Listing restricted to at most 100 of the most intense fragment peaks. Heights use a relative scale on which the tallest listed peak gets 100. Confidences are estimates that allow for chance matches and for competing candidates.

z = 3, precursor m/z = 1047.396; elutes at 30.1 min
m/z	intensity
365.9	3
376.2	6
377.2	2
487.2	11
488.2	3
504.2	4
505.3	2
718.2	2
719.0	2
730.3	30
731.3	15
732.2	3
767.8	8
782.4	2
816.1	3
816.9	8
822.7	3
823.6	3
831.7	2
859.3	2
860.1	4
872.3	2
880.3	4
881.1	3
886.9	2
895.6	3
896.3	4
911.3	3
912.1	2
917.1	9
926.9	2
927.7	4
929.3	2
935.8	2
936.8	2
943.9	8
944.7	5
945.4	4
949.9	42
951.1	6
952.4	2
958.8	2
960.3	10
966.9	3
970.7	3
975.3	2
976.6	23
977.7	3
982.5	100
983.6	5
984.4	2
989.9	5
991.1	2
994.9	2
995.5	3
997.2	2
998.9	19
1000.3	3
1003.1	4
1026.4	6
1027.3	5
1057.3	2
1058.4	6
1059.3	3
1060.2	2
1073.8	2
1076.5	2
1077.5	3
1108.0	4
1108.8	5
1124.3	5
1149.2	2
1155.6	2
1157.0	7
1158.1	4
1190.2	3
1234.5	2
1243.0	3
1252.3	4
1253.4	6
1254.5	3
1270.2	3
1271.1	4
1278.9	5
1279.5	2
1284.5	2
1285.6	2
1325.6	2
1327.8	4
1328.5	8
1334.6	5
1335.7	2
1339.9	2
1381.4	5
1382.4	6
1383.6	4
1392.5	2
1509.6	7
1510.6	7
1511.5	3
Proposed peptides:
1. (+229.16)-QEPS(+79.97)EDEQEQGT(+79.97)S(+79.97)AES(+79.97)EPEQK(+229.16): 90%
Modifications: a TMT 6/10/11-plex tag on the N-terminus, phosphorylation on S4, phosphorylation on T12, phosphorylation on S13, phosphorylation on S16 and a TMT 6/10/11-plex tag on K21 | Formula: C109[13C]8H188N28[15N]2O62P4 | Calculated monoisotopic mass: 3139.1640 Da | Bond coverage: 8 of 20 | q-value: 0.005
Ion assignments: 376.2: y1; 377.2: y1 isotope; 487.2: b2; 488.2: b2 isotope; 504.2: y2; 730.3: y4; 731.3: y4 isotope; 960.3: y14-H3PO4(2+); 1124.3: b7; 1157.0: b17-H3PO4(2+); 1252.3: b8; 1381.4: b9; 1509.6: b10; 1510.6: b10 isotope

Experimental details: This sample is of Homo sapiens origin. Recorded for this sample: strain: HEK293T; material: cells; extract: phosphopeptide enrichment (Fe-NTA); fraction: 1. Enzymatic digestion was performed using trypsin. Instrument used: Orbitrap Fusion Lumos. Fragmentation used: CID. Fragment m/z values are accurate only to about 0.5.